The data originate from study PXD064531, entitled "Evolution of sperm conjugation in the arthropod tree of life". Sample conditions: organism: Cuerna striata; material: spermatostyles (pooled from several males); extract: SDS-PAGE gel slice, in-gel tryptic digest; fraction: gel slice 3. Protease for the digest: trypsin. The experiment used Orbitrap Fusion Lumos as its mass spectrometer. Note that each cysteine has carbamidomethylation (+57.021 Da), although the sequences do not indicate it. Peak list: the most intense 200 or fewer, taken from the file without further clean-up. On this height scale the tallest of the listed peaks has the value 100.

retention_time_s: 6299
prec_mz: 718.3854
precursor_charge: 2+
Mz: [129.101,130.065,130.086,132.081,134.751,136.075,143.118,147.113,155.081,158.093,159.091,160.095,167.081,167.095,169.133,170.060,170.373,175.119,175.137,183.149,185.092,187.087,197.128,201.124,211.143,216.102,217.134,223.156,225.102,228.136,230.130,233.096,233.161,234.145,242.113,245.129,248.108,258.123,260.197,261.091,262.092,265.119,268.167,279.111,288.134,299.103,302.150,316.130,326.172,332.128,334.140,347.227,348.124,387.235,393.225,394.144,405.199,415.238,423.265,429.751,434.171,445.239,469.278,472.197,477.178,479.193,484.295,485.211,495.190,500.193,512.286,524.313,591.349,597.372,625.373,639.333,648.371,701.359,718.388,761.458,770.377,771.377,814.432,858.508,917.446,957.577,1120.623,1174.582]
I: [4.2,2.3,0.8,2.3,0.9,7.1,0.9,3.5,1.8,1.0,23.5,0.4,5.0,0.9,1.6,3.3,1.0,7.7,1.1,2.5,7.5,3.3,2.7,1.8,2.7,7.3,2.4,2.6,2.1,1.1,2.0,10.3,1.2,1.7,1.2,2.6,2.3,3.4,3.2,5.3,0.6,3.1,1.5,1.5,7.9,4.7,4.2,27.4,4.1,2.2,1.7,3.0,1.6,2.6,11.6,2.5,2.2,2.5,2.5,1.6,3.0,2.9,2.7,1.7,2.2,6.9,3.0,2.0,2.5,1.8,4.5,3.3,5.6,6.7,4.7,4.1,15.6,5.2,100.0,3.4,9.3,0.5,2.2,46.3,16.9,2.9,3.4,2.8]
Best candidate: WEYVPLGPFLSK
Probability correct: 99%
Modified residues: none
Precursor error: +1.1 ppm
Intensity explained: 59%
Cleavages seen: 9 of 11
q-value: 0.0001
Source protein: Fumarylacetoacetase (g.19006, A0A1B6GHF3)
Order not shown by the fragments: W1-E2, P8-F9
Interpreted peaks: y1 (147.113), y2 (234.145), y3 (347.227), y5 (591.349), y6 (648.371), y7 (761.458), y8 (858.508), y9 (957.577), b2 (316.130), b3 (479.193), y1-H2O (129.101), y1-NH3 (130.086), a2 (288.134), precursor(2+) (718.388), int GP (155.081), int VP-CO (169.133), int PL-CO (183.149), int VP (197.128), int LS (201.124), int PL (211.143), int PF-CO (217.134), int PF (245.129), int PLG (268.167), int GPF (302.150), int PLGPF (512.286), int PLGPFL (625.373), imm(Y) (136.075), imm(W) (159.091), imm(W) iso1 (160.095)
Another precursor seems to contribute: EMAWFMDTYIK, charge 2, m/z 717.83; its peaks: y2 (260.197), b2 (261.091), b3 (332.128), y5 (639.333), y6 (770.377), y7 (917.446)